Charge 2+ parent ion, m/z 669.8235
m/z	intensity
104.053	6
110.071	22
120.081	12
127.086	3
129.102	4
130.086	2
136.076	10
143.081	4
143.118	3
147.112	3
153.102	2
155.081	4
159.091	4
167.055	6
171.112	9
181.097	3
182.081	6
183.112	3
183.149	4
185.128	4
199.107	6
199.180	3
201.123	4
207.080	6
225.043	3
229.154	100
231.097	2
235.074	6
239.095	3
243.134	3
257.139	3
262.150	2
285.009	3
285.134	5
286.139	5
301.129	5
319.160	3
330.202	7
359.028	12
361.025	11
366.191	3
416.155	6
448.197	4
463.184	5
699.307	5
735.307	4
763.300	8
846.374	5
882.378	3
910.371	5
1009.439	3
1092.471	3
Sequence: M[+15.9949]SLDYHFVTPL
Match confidence: confident, 99%
Modified residues: oxidation on M1
Elemental formula: C62H91N13O18S
Calculated monoisotopic mass: 1337.6326 Da
Precursor error: -0.1 ppm
Cleavages seen: 6 of 10
Source protein: Inter-alpha-trypsin inhibitor heavy chain H1 (Itih1, Q61702)
Observed mass: 1337.632 Da
Peak labels:
229.154,y2
110.071,imm H
120.081,imm F
136.076,imm Y
171.112,internal-TP-CO
763.300,b6
330.202,y3
235.074,b2
199.107,internal-TP
207.080,a2
104.053,imm M
416.155,internal-DYH
463.184,b4
301.129,internal-YH
699.307,b6-CH4SO
846.374,b7-CH4SO
910.371,b7
285.134,internal-HF
201.123,internal-SL
448.197,internal-YHF
735.307,a6
183.112,internal-SL-H2O
257.139,internal-HF-CO
181.097,internal-TP-H2O
1092.471,b9-H2O
882.378,a7
1009.439,b8

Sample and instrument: The sample was obtained from Mus musculus. Sample conditions: strain: CD1; material: plasma; extract: heparin-bound fraction; health: normal pancreas. The digest was prepared with trypsin. Instrument | Q Exactive.